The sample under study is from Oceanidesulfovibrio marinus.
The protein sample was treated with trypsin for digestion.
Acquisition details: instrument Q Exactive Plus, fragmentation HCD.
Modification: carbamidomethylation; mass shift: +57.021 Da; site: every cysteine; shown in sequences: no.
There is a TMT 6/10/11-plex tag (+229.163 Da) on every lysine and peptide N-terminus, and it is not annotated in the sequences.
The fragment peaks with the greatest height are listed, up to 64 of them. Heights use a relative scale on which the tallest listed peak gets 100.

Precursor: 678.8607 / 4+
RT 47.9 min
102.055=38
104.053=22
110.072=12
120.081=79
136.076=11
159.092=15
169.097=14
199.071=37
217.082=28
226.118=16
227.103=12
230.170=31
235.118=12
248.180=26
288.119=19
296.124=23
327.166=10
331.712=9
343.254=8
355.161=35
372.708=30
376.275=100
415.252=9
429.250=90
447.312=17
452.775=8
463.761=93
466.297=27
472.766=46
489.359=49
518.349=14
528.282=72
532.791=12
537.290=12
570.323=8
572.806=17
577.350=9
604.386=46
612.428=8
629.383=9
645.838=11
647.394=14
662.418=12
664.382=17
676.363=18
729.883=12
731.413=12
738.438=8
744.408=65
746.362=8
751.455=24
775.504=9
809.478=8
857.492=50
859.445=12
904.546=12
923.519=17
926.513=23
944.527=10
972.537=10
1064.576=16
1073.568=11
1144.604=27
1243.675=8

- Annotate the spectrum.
  102.06	Imm-E
104.05	Imm-M
110.07	Imm-H
120.08	Imm-F
226.12	internal-PAG
230.17	intact tag
331.71	b4^2+
355.16	internal-PAGE
376.28	y1
452.78	b6^2+
466.30	b2
489.36	y2
532.79	b7^2+
604.39	y3
645.84	b9^2+
662.42	b4
729.88	b11-18^2+
751.46	y4
775.50	b5
904.55	b6
1064.58	b7

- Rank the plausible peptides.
  HVPVIECPESVPAGEMFDIK, 0.99

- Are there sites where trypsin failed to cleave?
  Zero missed sites.

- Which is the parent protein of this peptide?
  Neelaredoxin (DQK91_14115, A0A6P1ZET7), residues 17 to 36.

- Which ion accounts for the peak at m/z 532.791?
  The peak at m/z 532.791 comes from b7^2+, that is, the first 7 residues (HVPVIEC), charge 2+.